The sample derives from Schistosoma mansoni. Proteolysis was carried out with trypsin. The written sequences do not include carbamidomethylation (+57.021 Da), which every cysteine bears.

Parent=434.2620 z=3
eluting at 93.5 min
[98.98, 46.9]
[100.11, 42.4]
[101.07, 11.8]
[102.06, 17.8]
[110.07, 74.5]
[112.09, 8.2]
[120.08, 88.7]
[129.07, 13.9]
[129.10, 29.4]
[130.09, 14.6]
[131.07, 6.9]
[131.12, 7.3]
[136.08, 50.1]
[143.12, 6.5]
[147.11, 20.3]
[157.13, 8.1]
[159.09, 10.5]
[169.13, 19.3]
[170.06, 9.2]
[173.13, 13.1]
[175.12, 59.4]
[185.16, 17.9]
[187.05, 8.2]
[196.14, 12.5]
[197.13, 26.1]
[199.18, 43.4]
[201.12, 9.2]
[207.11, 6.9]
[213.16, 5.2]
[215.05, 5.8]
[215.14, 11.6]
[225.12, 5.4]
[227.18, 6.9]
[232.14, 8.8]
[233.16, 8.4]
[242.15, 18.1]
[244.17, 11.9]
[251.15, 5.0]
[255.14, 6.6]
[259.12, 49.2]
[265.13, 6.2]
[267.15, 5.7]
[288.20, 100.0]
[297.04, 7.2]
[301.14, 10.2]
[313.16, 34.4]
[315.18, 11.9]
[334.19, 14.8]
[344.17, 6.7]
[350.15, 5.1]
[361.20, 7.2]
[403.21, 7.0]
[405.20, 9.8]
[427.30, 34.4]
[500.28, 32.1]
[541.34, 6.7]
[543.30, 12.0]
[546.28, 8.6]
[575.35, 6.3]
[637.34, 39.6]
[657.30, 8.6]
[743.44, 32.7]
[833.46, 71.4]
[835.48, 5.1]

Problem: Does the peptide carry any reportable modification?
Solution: None.

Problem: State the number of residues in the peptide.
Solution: Peptide length = 11 residues.

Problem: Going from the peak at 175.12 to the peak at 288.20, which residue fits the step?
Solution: A residue mass of 113.08, that of leucine or isoleucine (L/I), matches the observed gap of 113.08.

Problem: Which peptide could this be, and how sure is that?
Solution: LLQIPVHPDIR, high

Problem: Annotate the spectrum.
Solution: imm. Q (101.07) | imm. H (110.07) | imm. R-NH3 (112.09) | y_1 (175.12) | a_2 (199.18) | b_2 (227.18) | y_2 (288.20) | internal PVH (334.19) | internal HPD (350.15) | y_4 (500.28) | y_5 (637.34) | y_7 (833.46)

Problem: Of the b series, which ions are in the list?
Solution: b2.